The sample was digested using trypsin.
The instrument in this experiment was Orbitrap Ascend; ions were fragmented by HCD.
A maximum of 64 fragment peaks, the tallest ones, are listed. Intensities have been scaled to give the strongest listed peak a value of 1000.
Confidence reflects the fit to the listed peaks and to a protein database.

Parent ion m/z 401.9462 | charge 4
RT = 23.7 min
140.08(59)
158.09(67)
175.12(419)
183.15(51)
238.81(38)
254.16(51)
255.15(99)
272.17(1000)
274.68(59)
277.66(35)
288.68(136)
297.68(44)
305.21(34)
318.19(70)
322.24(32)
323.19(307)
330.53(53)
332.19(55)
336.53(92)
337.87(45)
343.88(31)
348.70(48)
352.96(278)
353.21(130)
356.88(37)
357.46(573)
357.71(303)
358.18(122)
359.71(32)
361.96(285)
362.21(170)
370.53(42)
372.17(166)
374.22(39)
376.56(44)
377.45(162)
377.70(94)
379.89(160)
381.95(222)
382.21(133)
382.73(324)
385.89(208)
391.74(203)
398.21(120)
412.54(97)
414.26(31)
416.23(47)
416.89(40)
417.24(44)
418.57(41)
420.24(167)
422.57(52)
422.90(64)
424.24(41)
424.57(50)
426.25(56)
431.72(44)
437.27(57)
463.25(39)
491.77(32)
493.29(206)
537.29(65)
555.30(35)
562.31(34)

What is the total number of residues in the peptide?
Its length is 10 residues.

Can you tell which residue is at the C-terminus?
Arginine, symbol R.

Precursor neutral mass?
1603.756 Da, which is the difference m/z − 1.00728 multiplied by 4.

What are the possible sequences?
[TMTpro]-DRS[Phospho]PIRGS[Phospho]PR (very strong, 99%)

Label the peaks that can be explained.
272.17 y_2
175.12 y_1
382.73 y_7-H3PO4²⁺
323.19 b_3-H3PO4²⁺
420.24 b_1
372.17 b_3²⁺
377.45 parent-H3PO4⁴⁺
288.68 b_2²⁺
398.21 y_4-H3PO4
255.15 y_2-NH3
377.70 parent-H3PO4⁴⁺+i
158.09 y_1-NH3
254.16 y_2-H2O
431.72 y_7²⁺
370.53 b_6³⁺
555.30 b_6²⁺
277.66 y_5-H3PO4²⁺
305.21 tag ion

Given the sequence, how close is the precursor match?
Using the theoretical m/z of 401.9462, one obtains an error of 0.0 ppm.

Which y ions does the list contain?
y1, y2 and y7.